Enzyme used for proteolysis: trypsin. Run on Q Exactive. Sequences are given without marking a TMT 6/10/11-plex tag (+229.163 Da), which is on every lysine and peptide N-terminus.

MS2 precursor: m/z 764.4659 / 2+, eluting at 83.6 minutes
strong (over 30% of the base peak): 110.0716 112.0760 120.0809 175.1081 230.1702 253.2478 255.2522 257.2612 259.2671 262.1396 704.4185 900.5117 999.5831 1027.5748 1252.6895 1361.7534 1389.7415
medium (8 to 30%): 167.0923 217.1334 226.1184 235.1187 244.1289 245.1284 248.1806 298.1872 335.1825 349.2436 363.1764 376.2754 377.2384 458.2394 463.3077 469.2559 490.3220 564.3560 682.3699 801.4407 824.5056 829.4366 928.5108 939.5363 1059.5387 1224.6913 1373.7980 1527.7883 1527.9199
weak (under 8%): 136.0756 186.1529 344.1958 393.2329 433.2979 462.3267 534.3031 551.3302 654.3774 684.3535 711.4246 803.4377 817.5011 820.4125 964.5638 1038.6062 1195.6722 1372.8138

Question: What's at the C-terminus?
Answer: Lysine (K)

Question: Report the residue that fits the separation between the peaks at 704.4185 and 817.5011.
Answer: The peaks are 113.0826 apart, matching leucine or isoleucine (L/I) with residue mass 113.0841.

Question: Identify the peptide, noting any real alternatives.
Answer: {"FLVDIFTSK": "99%"}

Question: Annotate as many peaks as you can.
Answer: y1 = 376.2754 | y2 = 463.3077 | y3 = 564.3560 | y4 = 711.4246 | y5 = 824.5056 | y6 = 939.5363 | y7 = 1038.6062 | b1 = 377.2384 | b2 = 490.3220 | b4 = 704.4185 | b5 = 817.5011 | b6 = 964.5638 | a1 = 349.2436 | a2 = 462.3267 | precursor = 1527.9199 | imm F = 120.0809 | tag ion = 230.1702

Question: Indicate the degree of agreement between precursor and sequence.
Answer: The m/z should be 764.4630 in theory, so the error is +3.8 ppm.